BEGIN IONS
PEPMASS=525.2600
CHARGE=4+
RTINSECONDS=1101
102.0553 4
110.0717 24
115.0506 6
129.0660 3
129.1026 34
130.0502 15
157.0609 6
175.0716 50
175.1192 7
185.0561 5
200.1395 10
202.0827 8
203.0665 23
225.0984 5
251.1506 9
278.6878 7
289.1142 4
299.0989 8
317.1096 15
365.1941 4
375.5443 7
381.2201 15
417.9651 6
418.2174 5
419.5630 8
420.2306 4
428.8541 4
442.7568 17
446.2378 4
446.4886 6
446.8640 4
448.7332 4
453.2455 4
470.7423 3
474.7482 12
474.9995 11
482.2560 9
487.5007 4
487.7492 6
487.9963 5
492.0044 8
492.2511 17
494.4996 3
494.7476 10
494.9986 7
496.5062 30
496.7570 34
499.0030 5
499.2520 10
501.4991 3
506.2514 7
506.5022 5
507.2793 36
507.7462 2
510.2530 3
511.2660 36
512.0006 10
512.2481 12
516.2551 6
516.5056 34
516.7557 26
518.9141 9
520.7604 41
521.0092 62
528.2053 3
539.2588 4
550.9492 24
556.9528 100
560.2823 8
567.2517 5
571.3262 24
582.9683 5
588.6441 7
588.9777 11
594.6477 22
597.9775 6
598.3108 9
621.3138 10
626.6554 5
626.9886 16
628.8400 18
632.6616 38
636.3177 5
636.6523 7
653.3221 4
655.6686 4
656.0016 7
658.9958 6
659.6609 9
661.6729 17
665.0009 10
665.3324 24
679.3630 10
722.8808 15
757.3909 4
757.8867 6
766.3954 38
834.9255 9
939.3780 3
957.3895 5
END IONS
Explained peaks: y1+ +R (175.1192) | y4++ +RKP (278.6878) | y7++ +QAE (442.7568) | y8++ +E (507.2793) | y9++ +K (571.3262) | y9+++ (381.2201) | y10++ +D (628.8400) | y10+++ (419.5630) | y11++ +T (679.3630) | y11+++ (453.2455) | y12++ +S (722.8808) | y12+++ (482.2560) | y13++ +S (766.3954) | y13+++ (511.2660) | y14++ +H (834.9255) | y14+++ (556.9528) | y15+++ +L (594.6477) | y15++++ (446.2378) | y16+++ +N (632.6616) | y16++++ (474.7482) | y17+++ +S (661.6729) | y17++++ (496.5062) | b2+ +DS (203.0665) | b3+ +N (317.1096) | b5+ +LH (567.2517) | b9+ (957.3895) | y13-H2O++ (757.3909) | y13-NH3++ (757.8867) | b2-H2O+ (185.0561) | b3-H2O+ (299.0989) | b9-H2O+ (939.3780) | a2+ (175.0716) | a3+ (289.1142) | a5+ (539.2588) | precursor-H2O++++ (520.7604) | precursor-NH3++++ (521.0092) | int SN (202.0827) | int HS (225.0984) | int LH (251.1506) | int NLH (365.1941) | imm. E (102.0553) | imm. H (110.0717) | y15++++ isotope (446.4886) | y16++++ isotope (474.9995) | y17++++ isotope (496.7570)
Likeliest peptide: DSNLHSSTDKEQAERKPR
P(correct): 90%
Monoisotopic mass: 2097.0199 Da | Precursor error: -4.3 ppm | Protein's organism: Homo sapiens

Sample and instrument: The sample was obtained from Homo sapiens. Experimental condition: strain: K562; material: cytoplasmic fraction; extract: total protein; method: nanoLC-MS/MS Q Exactive Plus, data-dependent. Proteolytic enzyme: trypsin. Note that fragmentation was by HCD.